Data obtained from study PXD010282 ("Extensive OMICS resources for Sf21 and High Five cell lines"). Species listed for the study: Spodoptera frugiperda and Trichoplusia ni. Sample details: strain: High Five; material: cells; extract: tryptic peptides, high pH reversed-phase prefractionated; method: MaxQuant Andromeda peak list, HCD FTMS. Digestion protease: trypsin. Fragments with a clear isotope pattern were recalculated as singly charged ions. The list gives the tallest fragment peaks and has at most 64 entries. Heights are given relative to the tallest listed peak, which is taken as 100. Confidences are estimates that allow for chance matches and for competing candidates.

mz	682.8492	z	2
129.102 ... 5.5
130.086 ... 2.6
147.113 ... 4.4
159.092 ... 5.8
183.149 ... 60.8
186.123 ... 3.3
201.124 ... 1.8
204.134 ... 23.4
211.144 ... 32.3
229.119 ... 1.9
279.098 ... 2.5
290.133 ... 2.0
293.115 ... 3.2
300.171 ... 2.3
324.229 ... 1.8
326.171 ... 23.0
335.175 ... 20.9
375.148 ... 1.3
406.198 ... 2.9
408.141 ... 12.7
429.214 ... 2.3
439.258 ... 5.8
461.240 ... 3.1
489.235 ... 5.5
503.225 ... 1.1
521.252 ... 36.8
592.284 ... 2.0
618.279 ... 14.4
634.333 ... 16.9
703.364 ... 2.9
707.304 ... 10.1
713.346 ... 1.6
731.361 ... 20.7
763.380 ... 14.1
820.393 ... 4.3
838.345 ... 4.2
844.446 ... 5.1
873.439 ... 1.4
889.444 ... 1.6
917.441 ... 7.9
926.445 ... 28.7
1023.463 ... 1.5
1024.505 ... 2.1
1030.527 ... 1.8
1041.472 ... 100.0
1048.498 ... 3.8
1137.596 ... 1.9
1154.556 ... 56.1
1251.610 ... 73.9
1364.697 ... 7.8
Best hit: LPIDYEIWMGK [near certain, 99%]
Elemental formula: C65H97N13O17S | Calculated monoisotopic mass: 1363.6846 Da | Matched intensity: 93% | Cleavages seen: 10 of 10 | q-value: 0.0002 | Protein match: Xaa-Pro dipeptidase (LOC113496035, A0A7E5VRI6) | Residues: 154-164 | Species: Trichoplusia ni | Measured neutral mass: 1363.684 Da
Fragment matches: 147.11 = y(1), 204.13 = y(2), 335.18 = y(3), 521.25 = y(4), 634.33 = y(5), 763.38 = y(6), 926.45 = y(7), 1041.47 = y(8), 1154.56 = y(9), 1251.61 = y(10), 211.14 = b(2), 324.23 = b(3), 439.26 = b(4), 731.36 = b(6), 844.45 = b(7), 1030.53 = b(8), 129.10 = y(1)-18, 130.09 = y(1)-17, 186.12 = y(2)-18, 1023.46 = y(8)-18, 713.35 = b(6)-18, 183.15 = a(2), 703.36 = a(6), 1364.70 = p, 201.12 = int ID-28, 229.12 = int ID, 279.10 = int DY, 293.12 = int YE, 300.17 = int IW, 326.17 = int PID, 375.15 = int WMG, 406.20 = int YEI, 408.14 = int DYE, 429.21 = int EIW, 489.24 = int PIDY, 618.28 = int PIDYE, 159.09 = W immonium